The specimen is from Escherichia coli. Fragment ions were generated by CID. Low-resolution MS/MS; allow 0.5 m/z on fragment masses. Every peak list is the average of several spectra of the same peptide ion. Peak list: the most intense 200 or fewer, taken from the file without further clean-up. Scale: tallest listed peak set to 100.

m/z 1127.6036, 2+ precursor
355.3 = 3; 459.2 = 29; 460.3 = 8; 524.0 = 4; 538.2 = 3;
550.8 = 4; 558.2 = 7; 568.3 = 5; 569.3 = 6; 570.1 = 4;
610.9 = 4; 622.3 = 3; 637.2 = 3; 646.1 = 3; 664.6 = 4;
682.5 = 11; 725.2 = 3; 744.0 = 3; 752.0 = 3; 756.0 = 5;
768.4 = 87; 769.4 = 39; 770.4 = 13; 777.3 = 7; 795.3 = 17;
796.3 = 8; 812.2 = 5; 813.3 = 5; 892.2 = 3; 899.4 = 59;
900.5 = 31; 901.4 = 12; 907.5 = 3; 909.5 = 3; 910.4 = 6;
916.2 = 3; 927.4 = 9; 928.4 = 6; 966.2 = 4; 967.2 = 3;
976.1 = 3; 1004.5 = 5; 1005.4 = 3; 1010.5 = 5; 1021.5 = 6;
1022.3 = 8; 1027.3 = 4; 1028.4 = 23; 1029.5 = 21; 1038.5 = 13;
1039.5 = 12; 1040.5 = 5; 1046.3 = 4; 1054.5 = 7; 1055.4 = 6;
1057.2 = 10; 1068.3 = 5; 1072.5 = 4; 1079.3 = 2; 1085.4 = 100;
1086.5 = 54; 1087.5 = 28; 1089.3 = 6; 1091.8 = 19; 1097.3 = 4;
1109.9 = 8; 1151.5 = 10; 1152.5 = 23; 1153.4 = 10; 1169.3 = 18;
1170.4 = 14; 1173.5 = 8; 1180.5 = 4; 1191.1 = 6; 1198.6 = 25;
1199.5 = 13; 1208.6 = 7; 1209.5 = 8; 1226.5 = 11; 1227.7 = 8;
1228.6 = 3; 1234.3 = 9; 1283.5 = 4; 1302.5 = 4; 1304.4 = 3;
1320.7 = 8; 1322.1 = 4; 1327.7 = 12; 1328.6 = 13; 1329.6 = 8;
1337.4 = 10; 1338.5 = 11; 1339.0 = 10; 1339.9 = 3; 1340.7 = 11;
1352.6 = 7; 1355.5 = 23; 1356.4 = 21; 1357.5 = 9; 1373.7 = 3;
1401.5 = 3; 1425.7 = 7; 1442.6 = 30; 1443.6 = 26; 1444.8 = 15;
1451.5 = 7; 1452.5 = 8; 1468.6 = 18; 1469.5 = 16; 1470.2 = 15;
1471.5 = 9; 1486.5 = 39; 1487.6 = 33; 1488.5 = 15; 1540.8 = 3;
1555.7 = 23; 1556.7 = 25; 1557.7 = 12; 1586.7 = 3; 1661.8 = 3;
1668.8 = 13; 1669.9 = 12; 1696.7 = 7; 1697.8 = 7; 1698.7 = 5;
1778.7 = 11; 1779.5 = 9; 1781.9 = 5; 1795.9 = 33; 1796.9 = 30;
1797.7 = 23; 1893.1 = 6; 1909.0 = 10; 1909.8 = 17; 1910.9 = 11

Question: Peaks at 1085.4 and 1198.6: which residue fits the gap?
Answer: Here the gap is 113.2, a match for leucine or isoleucine (L/I) with its residue mass of 113.1.

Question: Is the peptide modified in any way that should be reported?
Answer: Nope.

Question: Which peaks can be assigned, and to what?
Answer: y4 (459.2), y4 isotope (460.3), y7 (768.4), y7 isotope (769.4), b8-NH3 (795.3), b8-NH3 isotope (796.3), b8 (812.2), y8 (899.4), y8 isotope (900.5), b9-NH3 (910.4), b9 (927.4), b9 isotope (928.4), y9-H2O (1010.5), y9 (1028.4), y10 (1085.4), y10 isotope (1086.5), b11-H2O (1151.5), b11-NH3 (1152.5), b11-NH3 isotope (1153.4), y11-H2O (1180.5), y11 (1198.6), y11 isotope (1199.5), b12-H2O (1208.6), b12-NH3 (1209.5), b12 (1226.5), b12 isotope (1227.7), y12 (1327.7), b13-NH3 (1338.5), b13 (1355.5), b13 isotope (1356.4), y13 (1442.6), y13 isotope (1443.6), b14-H2O (1468.6), b14 (1486.5), b14 isotope (1487.6), y14 (1555.7), y14 isotope (1556.7), y15 (1668.8), y15 isotope (1669.9), b16 (1696.7), b16 isotope (1697.8), b17-NH3 (1778.7), b17-NH3 isotope (1779.5), y16 (1781.9), b17 (1795.9), b17 isotope (1796.9), b18 (1909.0)

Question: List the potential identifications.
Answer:
1. ANEGTLLLDEIGEMPLVLQAK 99%

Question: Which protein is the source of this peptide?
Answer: Regulatory protein AtoC (atoC, Q06065), residues 236 to 256.

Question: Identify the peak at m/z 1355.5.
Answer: The signal at m/z 1355.5 corresponds to b13, namely the first 13 residues (ANEGTLLLDEIGE), charge 1+.

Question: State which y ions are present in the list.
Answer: y4, y7, y8, y9, y10, y11, y12, y13, y14, y15 and y16.

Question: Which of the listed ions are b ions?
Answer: b8, b9, b12, b13, b14, b16, b17 and b18.